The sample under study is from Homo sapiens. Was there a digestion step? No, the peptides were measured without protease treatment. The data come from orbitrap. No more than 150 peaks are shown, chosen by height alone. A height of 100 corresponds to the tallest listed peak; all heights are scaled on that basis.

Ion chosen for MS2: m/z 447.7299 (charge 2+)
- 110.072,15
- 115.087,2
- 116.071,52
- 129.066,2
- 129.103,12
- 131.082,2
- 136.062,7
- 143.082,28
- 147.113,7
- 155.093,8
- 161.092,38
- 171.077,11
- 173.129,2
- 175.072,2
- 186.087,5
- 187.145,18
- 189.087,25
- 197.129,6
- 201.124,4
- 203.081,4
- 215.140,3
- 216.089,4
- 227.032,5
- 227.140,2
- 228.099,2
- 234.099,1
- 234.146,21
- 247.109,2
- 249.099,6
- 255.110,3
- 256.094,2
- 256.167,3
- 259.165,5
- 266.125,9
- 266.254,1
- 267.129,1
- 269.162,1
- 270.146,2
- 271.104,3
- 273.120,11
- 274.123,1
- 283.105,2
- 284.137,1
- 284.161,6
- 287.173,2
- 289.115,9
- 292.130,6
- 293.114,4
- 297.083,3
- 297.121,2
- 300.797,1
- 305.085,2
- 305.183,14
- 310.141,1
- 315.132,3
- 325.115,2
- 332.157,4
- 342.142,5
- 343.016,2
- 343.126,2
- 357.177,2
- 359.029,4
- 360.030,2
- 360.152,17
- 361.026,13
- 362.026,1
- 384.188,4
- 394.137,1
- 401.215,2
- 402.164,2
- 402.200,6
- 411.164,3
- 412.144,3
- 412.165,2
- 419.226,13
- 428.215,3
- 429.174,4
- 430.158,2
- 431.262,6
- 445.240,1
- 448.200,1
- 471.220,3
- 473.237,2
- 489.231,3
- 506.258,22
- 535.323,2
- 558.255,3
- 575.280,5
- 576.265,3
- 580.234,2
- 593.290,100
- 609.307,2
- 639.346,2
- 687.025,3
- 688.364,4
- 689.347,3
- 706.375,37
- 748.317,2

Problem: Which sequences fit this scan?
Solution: STISSNASK (prob. 99%)

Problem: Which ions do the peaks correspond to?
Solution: [(593.290, "y6"), (161.092, "a2"), (706.375, "y7"), (189.087, "b2"), (506.258, "y5"), (234.146, "y2"), (187.145, "int TI-CO"), (360.152, "int SSNA"), (305.183, "y3"), (419.226, "y4"), (129.103, "y1-H2O"), (273.120, "int SNA"), (171.077, "b2-H2O"), (289.115, "int SSN"), (147.113, "y1"), (284.161, "b3-H2O"), (402.200, "y4-NH3"), (197.129, "int TI-H2O"), (186.087, "int NA"), (575.280, "y6-H2O"), (688.364, "y7-H2O"), (201.124, "int IS"), (689.347, "y7-NH3"), (271.104, "int SSN-H2O"), (215.140, "int TI"), (489.231, "y5-NH3"), (576.265, "y6-NH3"), (255.110, "int SNA-H2O"), (173.129, "int IS-CO"), (175.072, "int SS"), (401.215, "y4-H2O"), (287.173, "y3-H2O"), (274.123, "int SNA iso1")]

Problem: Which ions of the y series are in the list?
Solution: y1, y2, y3, y4, y5, y6 and y7.